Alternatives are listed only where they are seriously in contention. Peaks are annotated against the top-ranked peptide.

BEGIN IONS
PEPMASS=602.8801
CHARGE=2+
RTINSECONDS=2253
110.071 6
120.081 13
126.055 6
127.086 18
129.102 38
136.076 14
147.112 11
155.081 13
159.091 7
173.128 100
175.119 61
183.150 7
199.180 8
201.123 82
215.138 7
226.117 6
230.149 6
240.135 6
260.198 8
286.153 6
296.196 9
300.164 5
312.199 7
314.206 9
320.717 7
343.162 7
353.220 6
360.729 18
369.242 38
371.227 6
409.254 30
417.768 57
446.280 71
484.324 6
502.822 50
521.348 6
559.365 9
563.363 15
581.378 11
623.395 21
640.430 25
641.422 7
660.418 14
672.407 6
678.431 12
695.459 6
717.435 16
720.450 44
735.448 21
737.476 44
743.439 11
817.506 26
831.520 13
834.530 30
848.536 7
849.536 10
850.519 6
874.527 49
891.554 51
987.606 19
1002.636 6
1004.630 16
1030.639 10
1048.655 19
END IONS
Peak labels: {"175.12": "y(1) +R", "640.43": "y(5)", "320.72": "y(5)++", "737.48": "y(6) +P", "369.24": "y(6)++", "834.53": "y(7) +P", "417.77": "y(7)++", "891.55": "y(8) +G", "446.28": "y(8)++", "1004.63": "y(9) +L", "502.82": "y(9)++", "559.37": "y(10)++ +L", "201.12": "b(2) +SL", "314.21": "b(3) +L", "371.23": "b(4) +G", "1030.64": "b(10)", "623.40": "y(5)-NH3", "312.20": "y(5)-NH3++", "720.45": "y(6)-NH3", "360.73": "y(6)-NH3++", "817.51": "y(7)-NH3", "409.25": "y(7)-NH3++", "987.61": "y(9)-NH3", "296.20": "b(3)-H2O", "353.22": "b(4)-H2O", "743.44": "b(8)-H2O", "173.13": "a(2)", "127.09": "int(GP-CO)", "155.08": "int(GP)", "563.36": "int(PPVLR)", "660.42": "int(PPPVLR)"}
Putative IDs:
#1 SLLGPPPVLRR (99%)
Molecular formula: C55H97N17O13
Intensity explained: 72%
Cleavages seen: 7 of 10

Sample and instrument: Conditions of this sample: run type: standard. Ion dissociation was performed by HCD. These are synthetic peptides, not a digest.